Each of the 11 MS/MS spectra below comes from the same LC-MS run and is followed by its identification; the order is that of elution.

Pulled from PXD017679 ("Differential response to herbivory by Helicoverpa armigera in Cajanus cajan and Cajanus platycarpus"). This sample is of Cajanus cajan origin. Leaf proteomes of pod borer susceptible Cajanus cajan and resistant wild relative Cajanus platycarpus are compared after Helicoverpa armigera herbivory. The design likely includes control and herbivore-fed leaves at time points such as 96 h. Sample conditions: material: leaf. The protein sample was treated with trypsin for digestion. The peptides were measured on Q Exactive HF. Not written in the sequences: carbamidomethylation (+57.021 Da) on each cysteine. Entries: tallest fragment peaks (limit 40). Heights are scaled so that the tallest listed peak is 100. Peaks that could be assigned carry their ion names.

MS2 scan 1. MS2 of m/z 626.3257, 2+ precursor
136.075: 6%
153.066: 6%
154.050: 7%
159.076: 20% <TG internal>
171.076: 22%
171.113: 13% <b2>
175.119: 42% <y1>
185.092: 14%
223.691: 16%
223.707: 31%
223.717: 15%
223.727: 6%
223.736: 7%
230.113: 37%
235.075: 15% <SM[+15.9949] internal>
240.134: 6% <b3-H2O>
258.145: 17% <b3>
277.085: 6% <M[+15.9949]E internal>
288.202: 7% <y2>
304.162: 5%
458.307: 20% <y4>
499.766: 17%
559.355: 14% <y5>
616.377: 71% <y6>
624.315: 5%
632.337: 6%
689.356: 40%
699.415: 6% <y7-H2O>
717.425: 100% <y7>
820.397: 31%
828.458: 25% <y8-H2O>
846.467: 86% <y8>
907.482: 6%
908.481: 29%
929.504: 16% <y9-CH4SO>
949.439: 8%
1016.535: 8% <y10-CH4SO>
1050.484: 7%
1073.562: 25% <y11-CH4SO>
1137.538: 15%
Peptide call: LGSM[+15.9949]ETGTGLIR selected as M+1
Estimated probability: 0.99
Alternative assignments: none
Elemental formula: C51H91N15O19S; Intensity explained: 60%; Organism: Cajanus cajan; Observed mass: 1250.637 Da (M+1 peak)

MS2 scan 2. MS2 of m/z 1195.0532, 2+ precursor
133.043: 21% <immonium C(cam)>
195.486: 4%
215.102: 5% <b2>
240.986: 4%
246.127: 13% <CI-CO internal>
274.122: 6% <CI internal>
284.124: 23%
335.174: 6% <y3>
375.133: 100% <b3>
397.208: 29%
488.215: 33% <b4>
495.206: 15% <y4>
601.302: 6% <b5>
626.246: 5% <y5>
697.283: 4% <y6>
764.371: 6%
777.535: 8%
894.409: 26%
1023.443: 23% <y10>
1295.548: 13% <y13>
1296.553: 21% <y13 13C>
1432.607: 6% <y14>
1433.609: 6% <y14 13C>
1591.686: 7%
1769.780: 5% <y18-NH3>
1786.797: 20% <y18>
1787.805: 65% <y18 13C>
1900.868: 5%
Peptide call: N[+0.9840]VCIIPVSAHGTNPASAAMCGMK selected as M+2
Estimated probability: 0.90
Alternative assignments: none
Elemental formula: C98H163N29O32S4; Intensity explained: 77%; Organism: Cajanus cajan; Observed mass: 2388.092 Da (M+2 peak)

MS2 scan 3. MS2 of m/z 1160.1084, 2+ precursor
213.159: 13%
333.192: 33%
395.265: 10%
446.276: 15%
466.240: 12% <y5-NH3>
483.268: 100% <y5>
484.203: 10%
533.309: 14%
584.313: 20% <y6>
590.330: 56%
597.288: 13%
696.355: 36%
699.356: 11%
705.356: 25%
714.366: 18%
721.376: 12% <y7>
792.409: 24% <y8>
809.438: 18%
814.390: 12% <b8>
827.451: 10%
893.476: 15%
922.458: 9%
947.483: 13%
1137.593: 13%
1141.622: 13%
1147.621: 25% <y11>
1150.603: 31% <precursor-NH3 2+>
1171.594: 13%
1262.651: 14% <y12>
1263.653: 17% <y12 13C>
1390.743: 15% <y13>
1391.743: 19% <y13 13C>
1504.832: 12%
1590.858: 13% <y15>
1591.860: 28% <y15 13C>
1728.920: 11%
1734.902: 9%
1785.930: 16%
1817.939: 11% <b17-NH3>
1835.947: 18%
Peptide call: TNFGIGHSIKDLLEAHTPPGGR selected as M+2
Estimated probability: 0.90
Alternative assignments: none
Elemental formula: C102H161N31O31; Intensity explained: 45%; Observed mass: 2318.202 Da (M+2 peak)

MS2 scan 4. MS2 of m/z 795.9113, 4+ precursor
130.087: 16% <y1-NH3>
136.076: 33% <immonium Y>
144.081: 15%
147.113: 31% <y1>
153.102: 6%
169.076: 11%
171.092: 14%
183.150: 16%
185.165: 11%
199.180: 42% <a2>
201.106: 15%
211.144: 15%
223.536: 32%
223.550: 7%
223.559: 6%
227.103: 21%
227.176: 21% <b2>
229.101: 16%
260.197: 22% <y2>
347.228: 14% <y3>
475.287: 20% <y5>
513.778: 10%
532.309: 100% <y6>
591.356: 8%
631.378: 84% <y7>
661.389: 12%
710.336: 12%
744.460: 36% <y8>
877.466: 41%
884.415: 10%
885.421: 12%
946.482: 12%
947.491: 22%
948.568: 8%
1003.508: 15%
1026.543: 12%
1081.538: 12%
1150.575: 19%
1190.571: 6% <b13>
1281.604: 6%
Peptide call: IIYGGSVNGGNSAELAKQEDIDGFLVGGASLK selected as M+1
Estimated probability: 0.85
Alternative assignments: none
Elemental formula: C139H223N37O48; Intensity explained: 52%; Organism: Cajanus cajan; Observed mass: 3179.616 Da (M+1 peak)

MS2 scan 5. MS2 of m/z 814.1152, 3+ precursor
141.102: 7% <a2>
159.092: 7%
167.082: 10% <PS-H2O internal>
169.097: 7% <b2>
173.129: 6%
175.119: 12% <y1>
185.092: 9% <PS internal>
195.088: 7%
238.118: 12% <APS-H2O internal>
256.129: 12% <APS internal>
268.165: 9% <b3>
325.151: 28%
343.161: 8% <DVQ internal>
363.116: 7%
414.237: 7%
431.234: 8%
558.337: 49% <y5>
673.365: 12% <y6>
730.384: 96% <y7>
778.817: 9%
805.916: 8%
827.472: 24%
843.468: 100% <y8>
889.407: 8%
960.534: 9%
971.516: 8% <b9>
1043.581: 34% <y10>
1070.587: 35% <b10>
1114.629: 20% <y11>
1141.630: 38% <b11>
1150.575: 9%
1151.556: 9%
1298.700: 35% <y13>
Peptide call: APVVDKDVFVAPSASIIGDVQVGR selected as M+1
Estimated probability: 0.99
Alternative assignments: none
Elemental formula: C109H179N29O34; Intensity explained: 78%; Organism: Cajanus cajan; Observed mass: 2439.324 Da (M+1 peak)

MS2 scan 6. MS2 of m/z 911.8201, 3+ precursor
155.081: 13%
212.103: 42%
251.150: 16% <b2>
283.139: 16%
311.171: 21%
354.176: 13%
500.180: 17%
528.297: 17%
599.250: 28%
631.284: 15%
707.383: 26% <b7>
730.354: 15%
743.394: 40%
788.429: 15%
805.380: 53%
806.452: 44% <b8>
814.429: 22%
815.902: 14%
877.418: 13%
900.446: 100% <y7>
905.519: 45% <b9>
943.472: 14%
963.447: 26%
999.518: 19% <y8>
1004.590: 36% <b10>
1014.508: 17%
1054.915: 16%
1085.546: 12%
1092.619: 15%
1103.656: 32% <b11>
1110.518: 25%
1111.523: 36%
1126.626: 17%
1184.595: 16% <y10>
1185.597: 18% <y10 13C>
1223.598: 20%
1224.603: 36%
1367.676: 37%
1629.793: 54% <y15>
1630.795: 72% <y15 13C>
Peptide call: HLLNATGVVVVPGSGFGQVPGTWHFR selected as M+1
Estimated probability: 0.90
Alternative assignments: none
Elemental formula: C127H190N36O32; Intensity explained: 43%; Organism: Cajanus cajan; Observed mass: 2732.438 Da (M+1 peak)

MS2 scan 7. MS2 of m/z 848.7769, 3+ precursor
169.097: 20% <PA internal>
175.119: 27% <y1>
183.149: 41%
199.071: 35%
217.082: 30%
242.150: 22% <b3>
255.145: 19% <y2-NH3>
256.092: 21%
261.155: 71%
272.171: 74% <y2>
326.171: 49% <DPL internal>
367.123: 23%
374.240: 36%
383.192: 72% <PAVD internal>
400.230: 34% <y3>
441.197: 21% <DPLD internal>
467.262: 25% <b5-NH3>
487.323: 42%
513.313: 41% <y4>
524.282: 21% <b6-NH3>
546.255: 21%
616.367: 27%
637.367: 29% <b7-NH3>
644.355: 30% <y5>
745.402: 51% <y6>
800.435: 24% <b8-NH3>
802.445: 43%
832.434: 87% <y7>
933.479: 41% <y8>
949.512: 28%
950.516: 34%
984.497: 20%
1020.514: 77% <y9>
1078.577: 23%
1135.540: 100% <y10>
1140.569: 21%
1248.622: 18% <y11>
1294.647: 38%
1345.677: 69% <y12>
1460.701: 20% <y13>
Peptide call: GLAAK[+43.0058]GIYPAVDPLDSTSTMLQPR
Estimated probability: 0.90
Alternative assignments: none
Elemental formula: C111H182N30O36S; Intensity explained: 64%; Organism: Cajanus cajan; Observed mass: 2543.309 Da

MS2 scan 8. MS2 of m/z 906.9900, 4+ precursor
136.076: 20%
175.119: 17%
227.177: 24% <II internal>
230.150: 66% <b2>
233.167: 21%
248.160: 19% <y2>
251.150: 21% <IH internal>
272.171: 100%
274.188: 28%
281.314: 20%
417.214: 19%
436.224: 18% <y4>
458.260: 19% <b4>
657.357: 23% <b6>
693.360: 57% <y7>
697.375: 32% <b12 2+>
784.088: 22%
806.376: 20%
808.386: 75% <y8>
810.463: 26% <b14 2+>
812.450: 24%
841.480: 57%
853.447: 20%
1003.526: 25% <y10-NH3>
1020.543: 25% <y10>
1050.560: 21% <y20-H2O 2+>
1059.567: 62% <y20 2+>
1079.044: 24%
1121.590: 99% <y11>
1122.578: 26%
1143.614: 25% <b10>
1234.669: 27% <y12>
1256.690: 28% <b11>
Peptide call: TKLDAQPELFIHIIPDKTNNTLTIVDSGIGMTK selected as M+1
Estimated probability: 0.90
Alternative assignments: none
Elemental formula: C161H267N41O51S; Intensity explained: 62%; Organism: Cajanus cajan; Observed mass: 3623.931 Da (M+1 peak)

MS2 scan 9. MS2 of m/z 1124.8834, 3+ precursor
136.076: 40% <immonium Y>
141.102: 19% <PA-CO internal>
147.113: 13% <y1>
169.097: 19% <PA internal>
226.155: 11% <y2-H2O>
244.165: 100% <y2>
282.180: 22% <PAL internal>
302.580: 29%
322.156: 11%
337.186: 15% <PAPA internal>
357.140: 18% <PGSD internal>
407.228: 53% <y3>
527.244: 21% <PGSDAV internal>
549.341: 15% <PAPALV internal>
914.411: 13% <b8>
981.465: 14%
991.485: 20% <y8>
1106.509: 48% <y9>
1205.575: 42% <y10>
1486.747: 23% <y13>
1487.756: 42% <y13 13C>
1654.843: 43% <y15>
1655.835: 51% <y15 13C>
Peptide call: MSIASFYNPGSDAVIYPAPALVDQNNEVYPK selected as M+2
Estimated probability: 0.90
Alternative assignments: none
Elemental formula: C153H228N36O48S; Intensity explained: 92%; Organism: Cajanus cajan; Observed mass: 3371.628 Da (M+2 peak)

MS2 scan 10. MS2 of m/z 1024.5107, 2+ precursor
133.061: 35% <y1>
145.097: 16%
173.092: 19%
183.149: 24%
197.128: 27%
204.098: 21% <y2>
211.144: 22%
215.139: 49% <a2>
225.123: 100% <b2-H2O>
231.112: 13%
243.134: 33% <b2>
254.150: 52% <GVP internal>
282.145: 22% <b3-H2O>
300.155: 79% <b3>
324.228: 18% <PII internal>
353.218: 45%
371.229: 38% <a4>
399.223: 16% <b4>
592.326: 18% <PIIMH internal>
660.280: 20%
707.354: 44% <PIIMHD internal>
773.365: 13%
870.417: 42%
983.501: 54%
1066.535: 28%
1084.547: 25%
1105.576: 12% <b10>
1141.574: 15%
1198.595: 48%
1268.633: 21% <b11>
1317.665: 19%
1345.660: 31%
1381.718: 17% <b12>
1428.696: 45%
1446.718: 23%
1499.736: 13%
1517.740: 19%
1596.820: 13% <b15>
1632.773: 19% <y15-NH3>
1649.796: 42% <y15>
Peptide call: ELGVPIIMHDYLTGGFTAN
Estimated probability: 0.99
Alternative assignments: none
Elemental formula: C93H142N22O28S; Intensity explained: 53%; Organism: Cajanus cajan; Observed mass: 2047.007 Da; Termini: one end was not made by the enzyme

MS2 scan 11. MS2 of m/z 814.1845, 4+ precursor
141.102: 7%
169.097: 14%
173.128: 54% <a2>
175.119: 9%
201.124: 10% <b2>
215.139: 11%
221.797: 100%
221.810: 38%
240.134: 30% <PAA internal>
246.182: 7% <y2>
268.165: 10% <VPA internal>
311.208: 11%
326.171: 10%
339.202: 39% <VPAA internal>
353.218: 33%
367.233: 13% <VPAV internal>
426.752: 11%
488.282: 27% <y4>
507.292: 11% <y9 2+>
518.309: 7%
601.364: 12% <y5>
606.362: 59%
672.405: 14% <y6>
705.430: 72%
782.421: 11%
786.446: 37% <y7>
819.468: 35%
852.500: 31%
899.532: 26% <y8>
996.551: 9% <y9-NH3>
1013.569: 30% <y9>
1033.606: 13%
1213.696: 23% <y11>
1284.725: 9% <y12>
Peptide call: TVPAAVPAVVFLSGGQSEEEASLNLNAINQVK selected as M+1
Estimated probability: 0.90
Alternative assignments: none
Elemental formula: C143H234N38O48; Intensity explained: 43%; Organism: Cajanus cajan; Observed mass: 3252.709 Da (M+1 peak)